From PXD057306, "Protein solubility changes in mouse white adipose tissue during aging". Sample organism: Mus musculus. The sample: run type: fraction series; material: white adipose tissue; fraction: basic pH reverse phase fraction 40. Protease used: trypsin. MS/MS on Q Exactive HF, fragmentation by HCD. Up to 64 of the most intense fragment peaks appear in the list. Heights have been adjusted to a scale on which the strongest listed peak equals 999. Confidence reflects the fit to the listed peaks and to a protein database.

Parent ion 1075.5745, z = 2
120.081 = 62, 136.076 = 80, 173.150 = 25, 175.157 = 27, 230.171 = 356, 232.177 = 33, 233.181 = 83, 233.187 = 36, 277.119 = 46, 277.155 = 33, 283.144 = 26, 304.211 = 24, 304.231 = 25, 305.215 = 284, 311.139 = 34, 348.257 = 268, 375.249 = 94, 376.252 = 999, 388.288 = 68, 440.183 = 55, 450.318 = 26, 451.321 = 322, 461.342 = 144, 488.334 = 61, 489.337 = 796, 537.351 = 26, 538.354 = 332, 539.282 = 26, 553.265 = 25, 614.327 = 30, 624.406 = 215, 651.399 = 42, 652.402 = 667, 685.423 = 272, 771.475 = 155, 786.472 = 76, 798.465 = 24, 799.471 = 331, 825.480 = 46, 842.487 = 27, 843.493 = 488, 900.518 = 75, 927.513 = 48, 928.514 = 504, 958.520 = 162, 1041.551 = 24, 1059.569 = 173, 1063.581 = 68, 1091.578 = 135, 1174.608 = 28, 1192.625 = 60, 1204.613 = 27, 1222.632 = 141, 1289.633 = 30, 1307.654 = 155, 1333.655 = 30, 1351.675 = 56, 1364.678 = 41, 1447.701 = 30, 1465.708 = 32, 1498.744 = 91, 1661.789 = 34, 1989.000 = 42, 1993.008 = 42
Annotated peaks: 120.081: immonium F, 136.076: immonium Y, 277.119: internal FE, 277.155: internal LY, 283.144: internal YF-CO, 305.215: cleaved tag, 311.139: internal YF, 348.257: a1, 376.252: b1, 440.183: internal YFE, 451.321: y1, 461.342: a2, 489.337: b2, 538.354: y2, 553.265: internal LYFE, 624.406: a3, 652.402: b3, 685.423: y3, 771.475: a4, 786.472: y4, 799.471: b4, 825.480: y5-H2O, 843.493: y5, 900.518: a5, 928.514: b5, 958.520: y6, 1041.551: y7-H2O, 1059.569: y7, 1063.581: a6, 1091.578: b6, 1174.608: b7-H2O, 1192.625: b7, 1204.613: y8-H2O, 1222.632: y8, 1289.633: b8-H2O, 1307.654: b8, 1333.655: y9-H2O, 1351.675: y9, 1364.678: b9, 1447.701: b10-H2O, 1498.744: y10
Top hit: [TMTpro]-ALYFEYTDGTFSK[TMTpro]
Est. probability: 99%
Modified residues: a TMTpro tag on the N-terminus and a TMTpro tag on K13
Chemical formula: C89[13C]14H150N16[15N]4O29
Explained intensity: 86%
Protein match: Ceruloplasmin (Cp, Q61147)
Residues: 70-82
Protein's organism: Mus musculus